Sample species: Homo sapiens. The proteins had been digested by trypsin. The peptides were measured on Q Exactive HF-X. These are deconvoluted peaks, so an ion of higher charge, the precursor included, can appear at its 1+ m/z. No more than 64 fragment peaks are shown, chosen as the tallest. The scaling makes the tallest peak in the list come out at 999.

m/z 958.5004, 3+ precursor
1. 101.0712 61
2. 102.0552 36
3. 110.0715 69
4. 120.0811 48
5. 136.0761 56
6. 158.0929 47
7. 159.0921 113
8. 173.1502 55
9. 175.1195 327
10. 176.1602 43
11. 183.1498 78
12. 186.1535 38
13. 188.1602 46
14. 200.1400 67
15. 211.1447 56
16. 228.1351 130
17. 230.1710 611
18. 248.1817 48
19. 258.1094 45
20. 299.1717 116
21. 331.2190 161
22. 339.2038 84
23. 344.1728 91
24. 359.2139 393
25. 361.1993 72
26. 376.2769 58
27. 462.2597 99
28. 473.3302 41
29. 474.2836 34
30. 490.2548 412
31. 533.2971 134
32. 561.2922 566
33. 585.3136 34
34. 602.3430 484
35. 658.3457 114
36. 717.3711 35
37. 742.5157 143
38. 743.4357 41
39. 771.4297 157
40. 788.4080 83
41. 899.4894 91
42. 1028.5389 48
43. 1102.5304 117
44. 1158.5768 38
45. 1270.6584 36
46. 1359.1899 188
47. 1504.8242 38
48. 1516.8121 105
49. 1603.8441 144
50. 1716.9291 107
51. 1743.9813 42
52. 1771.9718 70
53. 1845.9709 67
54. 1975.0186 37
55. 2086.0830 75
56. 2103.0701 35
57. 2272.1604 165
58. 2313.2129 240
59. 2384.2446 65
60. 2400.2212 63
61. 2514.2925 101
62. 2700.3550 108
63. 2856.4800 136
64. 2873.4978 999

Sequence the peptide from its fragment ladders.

Charge 3+ and m/z 958.5004 put the neutral mass of the precursor at 2872.479 Da.

The y ions, taken from the C-terminus, build up from water plus a proton (19.018):
y1 175.1195: +156.1017 = R
y2 361.1993: +186.0798 = W
y3 474.2836: +113.0843 = L/I
y4 602.3430: +128.0594 = Q
y5 717.3711: +115.0281 = D
y6 788.4080: +71.0369 = A
y? 1102.5304: +314.1224 = perhaps Q + W (order unknown)
y? 1516.8121: +414.2817 = perhaps G + K(+229.16) (order unknown)
y? 1603.8441: +87.0320 = S
y? 1716.9291: +113.0850 = L/I
y? 1845.9709: +129.0418 = E
y? 1975.0186: +129.0477 = E
y? 2103.0701: +128.0515 = Q
y? 2313.2129: +210.1428 = perhaps L/I + P (order unknown)
y? 2384.2446: +71.0317 = A
Delta (MH+ - last y): 489.24 = perhaps E + M, after taking off the terminal +229.16 (order unknown)

The b-ion series, read from the N-terminus, with a start of 1.007 (one proton):
b1 359.2139: +358.2066 = E with the terminal +229.16
b2 490.2548: +131.0409 = M
b3 561.2922: +71.0374 = A
b4 658.3457: +97.0535 = P
b5 771.4297: +113.0840 = L/I
b6 899.4894: +128.0597 = Q
b7 1028.5389: +129.0495 = E
b9 1270.6584: +242.1195 = perhaps E + L/I, or N + Q (order unknown)
b? 1771.9718: +501.3134 = a gap of unknown composition
b? 2086.0830: +314.1112 = a gap of unknown composition
b? 2272.1604: +186.0774 = perhaps W, or A + D, or E + G (order unknown)
b? 2400.2212: +128.0608 = Q
The last b ion falls 455.25 short of MH+ minus water, which corresponds to a gap of unknown composition

Together the steps give (+229.16)-EMAPLQEELS[414.2817][314.1112]ADQLWR, with each open stretch written as its mass. Any L could be I.

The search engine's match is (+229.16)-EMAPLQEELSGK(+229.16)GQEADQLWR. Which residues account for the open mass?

GK(+229.16) weighs 414.279, for the gap of 414.2817.
GQE weighs 314.123, for the gap of 314.1112.
Total: 2872.479 Da calculated, 2872.479 Da from the precursor.

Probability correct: 99%
Peak annotations: y1 at 175.1195; y2 at 361.1993; y3 at 474.2836; y4 at 602.3430; y5 at 717.3711; y6 at 788.4080; y9 at 1102.5304; y11 at 1516.8121; y12 at 1603.8441; y13 at 1716.9291; y14 at 1845.9709; y15 at 1975.0186; y16 at 2103.0701; y18 at 2313.2129; y19 at 2384.2446; b1 at 359.2139; b2 at 490.2548; b3 at 561.2922; b4 at 658.3457; b5 at 771.4297; b6 at 899.4894; b7 at 1028.5389; b9 at 1270.6584; b12 at 1771.9718; b15 at 2086.0830; b17 at 2272.1604; b18 at 2400.2212; y1-NH3 at 158.0929; y2-NH3 at 344.1728; y4-NH3 at 585.3136; a1 at 331.2190; a2 at 462.2597; a3 at 533.2971; a5 at 743.4357; a12 at 1743.9813; parent at 2873.4978; int. PL-CO at 183.1498; int. PL at 211.1447; int. QE at 258.1094; int. PLQ at 339.2038; imm. Q at 101.0712; imm. E at 102.0552; imm. W at 159.0921; intact tag at 230.1710